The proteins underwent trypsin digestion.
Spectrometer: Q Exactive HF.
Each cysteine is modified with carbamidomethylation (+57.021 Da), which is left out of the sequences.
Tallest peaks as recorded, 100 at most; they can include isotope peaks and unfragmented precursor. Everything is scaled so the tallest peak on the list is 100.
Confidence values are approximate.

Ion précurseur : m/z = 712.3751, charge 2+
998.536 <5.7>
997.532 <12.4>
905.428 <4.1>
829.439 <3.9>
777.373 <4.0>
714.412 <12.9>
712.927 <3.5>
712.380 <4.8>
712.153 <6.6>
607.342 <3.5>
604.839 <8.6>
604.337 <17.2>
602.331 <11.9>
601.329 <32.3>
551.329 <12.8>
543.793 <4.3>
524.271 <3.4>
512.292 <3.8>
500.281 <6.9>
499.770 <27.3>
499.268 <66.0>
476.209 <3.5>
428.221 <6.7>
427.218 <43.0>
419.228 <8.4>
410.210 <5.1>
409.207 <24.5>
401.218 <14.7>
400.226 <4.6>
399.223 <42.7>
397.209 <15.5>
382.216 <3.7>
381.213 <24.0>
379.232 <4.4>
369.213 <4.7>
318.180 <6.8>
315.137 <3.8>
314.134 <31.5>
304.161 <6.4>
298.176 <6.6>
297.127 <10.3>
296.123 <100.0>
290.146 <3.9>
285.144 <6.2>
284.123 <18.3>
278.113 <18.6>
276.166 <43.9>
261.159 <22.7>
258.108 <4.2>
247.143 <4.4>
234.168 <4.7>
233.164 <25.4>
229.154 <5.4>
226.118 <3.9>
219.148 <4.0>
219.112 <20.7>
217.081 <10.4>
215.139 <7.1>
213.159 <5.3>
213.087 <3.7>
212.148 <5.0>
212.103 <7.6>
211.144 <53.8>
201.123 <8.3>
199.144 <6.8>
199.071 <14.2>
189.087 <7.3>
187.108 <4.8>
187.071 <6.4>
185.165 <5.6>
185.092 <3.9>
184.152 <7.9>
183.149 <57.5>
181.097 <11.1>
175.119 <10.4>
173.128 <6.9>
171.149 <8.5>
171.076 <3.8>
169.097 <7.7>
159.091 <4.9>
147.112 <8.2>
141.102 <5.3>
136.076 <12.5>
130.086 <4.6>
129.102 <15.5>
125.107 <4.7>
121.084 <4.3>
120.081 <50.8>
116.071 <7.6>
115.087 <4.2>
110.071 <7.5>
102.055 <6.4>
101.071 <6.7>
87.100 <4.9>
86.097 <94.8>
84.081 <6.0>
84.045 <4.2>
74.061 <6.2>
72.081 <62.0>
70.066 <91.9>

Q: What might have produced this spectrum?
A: ESPLPADLPIDTR
How sure: 0.99

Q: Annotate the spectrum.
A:
175.119 → y1
276.166 → y2
601.329 → y5
714.412 → y6
829.439 → y7
997.532 → y9
499.268 → y9^2
604.337 → y11^2
217.081 → b2
314.134 → b3
427.218 → b4
524.271 → b5
199.071 → b2-H2O
296.123 → b3-H2O
409.207 → b4-H2O
102.055 → a1
189.087 → a2
399.223 → a4
141.102 → int(PA-CO)
169.097 → int(PA)
183.149 → int(PL-CO)
185.092 → int(SP)
187.071 → int(AD)
211.144 → int(PL)
284.123 → int(PAD)
298.176 → int(SPL)
379.232 → int(PLPA)
397.209 → int(LPAD)
607.342 → int(PLPADL)
70.066 → immonium P
74.061 → immonium T
84.045 → immonium E-H2O
86.097 → immonium L/I
87.100 → immonium L/I isotope
184.152 → int(PL-CO) isotope
212.148 → int(PL) isotope
297.127 → b3-H2O isotope
315.137 → b3 isotope
400.226 → a4 isotope
410.210 → b4-H2O isotope
428.221 → b4 isotope
499.770 → y9^2 isotope
602.331 → y5 isotope
604.839 → y11^2 isotope
998.536 → y9 isotope
Another precursor seems to contribute: FAVTVGASTLGDER/2 at m/z 711.86, with b2 219.112, y2 304.161, b3 318.180, b4 419.228, y4 476.209, y7 777.373, y9 905.428